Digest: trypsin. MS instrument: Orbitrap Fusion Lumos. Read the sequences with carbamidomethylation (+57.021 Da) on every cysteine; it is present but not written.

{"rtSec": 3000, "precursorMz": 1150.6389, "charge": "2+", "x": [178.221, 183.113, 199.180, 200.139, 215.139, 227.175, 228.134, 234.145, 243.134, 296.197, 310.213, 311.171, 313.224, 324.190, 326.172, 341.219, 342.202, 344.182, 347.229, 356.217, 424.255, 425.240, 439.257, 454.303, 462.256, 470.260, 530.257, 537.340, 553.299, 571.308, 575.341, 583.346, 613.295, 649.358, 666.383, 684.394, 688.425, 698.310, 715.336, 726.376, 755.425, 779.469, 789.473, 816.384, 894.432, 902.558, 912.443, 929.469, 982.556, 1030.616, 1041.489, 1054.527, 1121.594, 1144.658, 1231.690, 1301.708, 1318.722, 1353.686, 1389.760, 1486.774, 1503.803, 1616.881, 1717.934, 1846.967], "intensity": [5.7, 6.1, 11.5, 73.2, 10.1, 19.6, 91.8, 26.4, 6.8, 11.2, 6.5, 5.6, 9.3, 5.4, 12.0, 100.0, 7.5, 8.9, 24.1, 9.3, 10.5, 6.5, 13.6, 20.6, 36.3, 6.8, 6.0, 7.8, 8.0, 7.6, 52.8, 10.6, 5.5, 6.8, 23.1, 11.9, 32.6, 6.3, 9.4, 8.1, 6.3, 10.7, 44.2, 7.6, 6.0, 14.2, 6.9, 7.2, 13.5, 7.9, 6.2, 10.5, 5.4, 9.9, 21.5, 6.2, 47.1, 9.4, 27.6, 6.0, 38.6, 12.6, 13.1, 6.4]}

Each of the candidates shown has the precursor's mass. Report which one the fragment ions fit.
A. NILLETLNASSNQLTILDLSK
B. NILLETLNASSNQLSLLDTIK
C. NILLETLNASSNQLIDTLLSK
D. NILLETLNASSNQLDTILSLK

The answer is A. Matched b and y ions: 22 for A, 17 for B, 19 for C and 18 for D.

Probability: 99%
Assigned peaks: int. IL-CO = 199.18; a(2) = 200.14; int. TL = 215.14; int. IL = 227.18; b(2) = 228.13; y(2) = 234.15; int. LE = 243.13; a(3) = 313.22; b(3)-NH3 = 324.19; int. LET-H2O = 326.17; b(3) = 341.22; int. ILD = 342.20; int. LET = 344.18; y(3) = 347.23; int. LLE = 356.22; b(4) = 454.30; y(4) = 462.26; y(5) = 575.34; b(5) = 583.35; b(6)-H2O = 666.38; b(6) = 684.39; y(6) = 688.43; b(7)-H2O = 779.47; y(7) = 789.47; y(8) = 902.56; b(9) = 982.56; y(9) = 1030.62; y(10) = 1144.66; y(11) = 1231.69; y(12) = 1318.72; y(13) = 1389.76; y(14)-NH3 = 1486.77; y(14) = 1503.80; y(15) = 1616.88; y(16) = 1717.93; y(17) = 1846.97